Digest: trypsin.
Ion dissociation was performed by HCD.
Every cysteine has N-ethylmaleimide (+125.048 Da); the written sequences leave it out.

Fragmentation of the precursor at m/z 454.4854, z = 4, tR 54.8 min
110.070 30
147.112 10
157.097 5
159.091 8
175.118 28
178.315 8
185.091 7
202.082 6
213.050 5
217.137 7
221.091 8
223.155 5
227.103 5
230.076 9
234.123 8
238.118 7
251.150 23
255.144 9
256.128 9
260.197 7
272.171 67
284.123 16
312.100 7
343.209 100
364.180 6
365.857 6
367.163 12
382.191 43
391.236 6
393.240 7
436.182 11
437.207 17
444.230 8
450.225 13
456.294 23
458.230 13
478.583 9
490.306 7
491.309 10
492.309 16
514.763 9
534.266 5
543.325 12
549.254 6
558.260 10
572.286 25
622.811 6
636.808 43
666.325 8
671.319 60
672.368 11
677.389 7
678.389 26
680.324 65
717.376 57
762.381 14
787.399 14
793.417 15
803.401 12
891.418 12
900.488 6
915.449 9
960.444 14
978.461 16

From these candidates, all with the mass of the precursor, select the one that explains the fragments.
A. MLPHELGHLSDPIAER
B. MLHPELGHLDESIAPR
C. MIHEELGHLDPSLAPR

B, sequence MLHPELGHLDESIAPR.

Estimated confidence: secure, 99%
Annotation: 175.118 is y1 | 272.171 is y2 | 343.209 is y3 | 456.294 is y4 | 543.325 is y5 | 672.368 is y6 | 787.399 is y7 | 900.488 is y8 | 717.376 is y13++ | 478.583 is y13+++ | 382.191 is b3 | 915.449 is b8 | 458.230 is b8++ | 572.286 is b10++ | 636.808 is b11++ | 680.324 is b12++ | 255.144 is y2-NH3 | 364.180 is b3-H2O | 671.319 is b12-H2O++ | 217.137 is a2 | 450.225 is parent-NH3++++ | 223.155 is int. LH-CO | 227.103 is int. PE | 251.150 is int. LH | 534.266 is int. PELGH | 110.070 is imm(H)